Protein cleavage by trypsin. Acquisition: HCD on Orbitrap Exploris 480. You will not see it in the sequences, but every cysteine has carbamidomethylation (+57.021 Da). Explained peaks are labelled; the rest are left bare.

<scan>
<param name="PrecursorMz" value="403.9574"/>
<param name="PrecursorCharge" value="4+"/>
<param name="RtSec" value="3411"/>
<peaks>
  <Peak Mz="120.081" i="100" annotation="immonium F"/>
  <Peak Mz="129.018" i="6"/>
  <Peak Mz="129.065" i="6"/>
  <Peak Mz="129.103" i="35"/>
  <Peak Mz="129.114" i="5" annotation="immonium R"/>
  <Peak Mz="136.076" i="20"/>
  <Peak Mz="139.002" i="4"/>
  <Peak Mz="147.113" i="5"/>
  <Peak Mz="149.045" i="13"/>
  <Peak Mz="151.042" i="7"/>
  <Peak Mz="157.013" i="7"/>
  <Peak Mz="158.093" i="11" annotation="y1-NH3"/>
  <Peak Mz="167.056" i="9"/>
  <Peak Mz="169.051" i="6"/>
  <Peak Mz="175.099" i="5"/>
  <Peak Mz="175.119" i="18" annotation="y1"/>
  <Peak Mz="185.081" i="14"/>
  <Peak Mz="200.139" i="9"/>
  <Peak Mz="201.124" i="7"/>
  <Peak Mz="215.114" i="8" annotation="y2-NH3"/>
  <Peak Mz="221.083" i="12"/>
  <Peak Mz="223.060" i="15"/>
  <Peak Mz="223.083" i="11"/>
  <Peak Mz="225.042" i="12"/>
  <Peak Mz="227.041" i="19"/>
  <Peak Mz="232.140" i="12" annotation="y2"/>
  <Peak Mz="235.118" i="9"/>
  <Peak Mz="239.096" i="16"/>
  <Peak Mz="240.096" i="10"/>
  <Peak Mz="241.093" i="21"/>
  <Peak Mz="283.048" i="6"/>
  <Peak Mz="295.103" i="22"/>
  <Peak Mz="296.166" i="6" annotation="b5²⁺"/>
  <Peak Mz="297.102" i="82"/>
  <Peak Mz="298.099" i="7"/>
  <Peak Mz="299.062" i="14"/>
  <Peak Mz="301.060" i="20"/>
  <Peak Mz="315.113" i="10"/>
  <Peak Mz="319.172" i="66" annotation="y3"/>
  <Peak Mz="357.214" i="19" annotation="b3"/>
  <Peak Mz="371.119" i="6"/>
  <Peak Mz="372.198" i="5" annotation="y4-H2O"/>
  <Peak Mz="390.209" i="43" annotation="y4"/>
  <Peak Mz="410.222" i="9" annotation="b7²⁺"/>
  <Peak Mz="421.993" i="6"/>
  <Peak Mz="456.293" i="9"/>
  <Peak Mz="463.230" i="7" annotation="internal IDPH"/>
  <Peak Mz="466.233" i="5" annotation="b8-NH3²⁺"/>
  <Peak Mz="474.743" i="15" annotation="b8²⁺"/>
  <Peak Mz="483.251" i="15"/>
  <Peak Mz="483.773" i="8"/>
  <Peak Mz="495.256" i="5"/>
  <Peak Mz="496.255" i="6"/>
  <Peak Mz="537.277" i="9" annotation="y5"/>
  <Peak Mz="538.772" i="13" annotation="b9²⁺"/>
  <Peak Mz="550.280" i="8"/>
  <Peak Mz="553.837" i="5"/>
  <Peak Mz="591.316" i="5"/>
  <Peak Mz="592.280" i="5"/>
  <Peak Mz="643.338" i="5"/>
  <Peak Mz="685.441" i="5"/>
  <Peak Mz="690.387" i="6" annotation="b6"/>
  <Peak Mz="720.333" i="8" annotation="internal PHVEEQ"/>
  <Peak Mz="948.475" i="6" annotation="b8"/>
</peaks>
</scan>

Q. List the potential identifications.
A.
* KIDPHVEEQFASGR, firm